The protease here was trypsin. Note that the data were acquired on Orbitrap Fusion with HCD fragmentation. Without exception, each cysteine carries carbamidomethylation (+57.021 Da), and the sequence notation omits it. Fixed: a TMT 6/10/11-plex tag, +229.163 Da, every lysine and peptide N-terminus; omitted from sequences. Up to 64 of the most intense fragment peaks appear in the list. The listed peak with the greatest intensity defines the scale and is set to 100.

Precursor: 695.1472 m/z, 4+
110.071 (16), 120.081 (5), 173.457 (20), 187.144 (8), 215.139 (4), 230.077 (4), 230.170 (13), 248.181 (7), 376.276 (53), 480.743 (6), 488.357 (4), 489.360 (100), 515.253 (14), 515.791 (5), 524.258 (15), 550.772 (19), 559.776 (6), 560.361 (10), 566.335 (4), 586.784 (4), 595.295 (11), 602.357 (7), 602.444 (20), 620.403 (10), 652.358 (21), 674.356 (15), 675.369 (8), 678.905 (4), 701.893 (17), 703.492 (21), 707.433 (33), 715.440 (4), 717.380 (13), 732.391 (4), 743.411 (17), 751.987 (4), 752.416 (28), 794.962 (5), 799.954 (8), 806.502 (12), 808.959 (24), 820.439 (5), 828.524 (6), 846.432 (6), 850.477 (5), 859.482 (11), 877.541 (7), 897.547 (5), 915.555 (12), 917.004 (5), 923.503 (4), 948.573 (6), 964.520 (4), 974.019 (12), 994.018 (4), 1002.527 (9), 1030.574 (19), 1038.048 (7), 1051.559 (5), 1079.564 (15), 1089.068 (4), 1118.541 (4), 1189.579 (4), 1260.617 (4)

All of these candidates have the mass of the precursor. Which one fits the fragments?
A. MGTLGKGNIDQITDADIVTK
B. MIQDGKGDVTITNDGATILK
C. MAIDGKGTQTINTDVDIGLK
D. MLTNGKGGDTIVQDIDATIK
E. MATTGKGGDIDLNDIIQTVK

Candidate B.

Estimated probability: 0.99
Peak annotations:
376.28,y1
489.36,y2
602.44,y3
703.49,y4
602.36,b3
717.38,b4
566.34,b6(2+)
652.36,b8(2+)
701.89,b9(2+)
752.42,b10(2+)
808.96,b11(2+)
859.48,b12(2+)
974.02,b14(2+)
1002.53,b15(2+)
1038.05,b16(2+)
743.41,b10-18(2+)
799.95,b11-18(2+)
850.48,b12-18(2+)
994.02,b15-17(2+)
1079.56,b17-18(2+)
187.14,internal TI-28
215.14,internal TI
230.08,internal ND
230.17,whole tag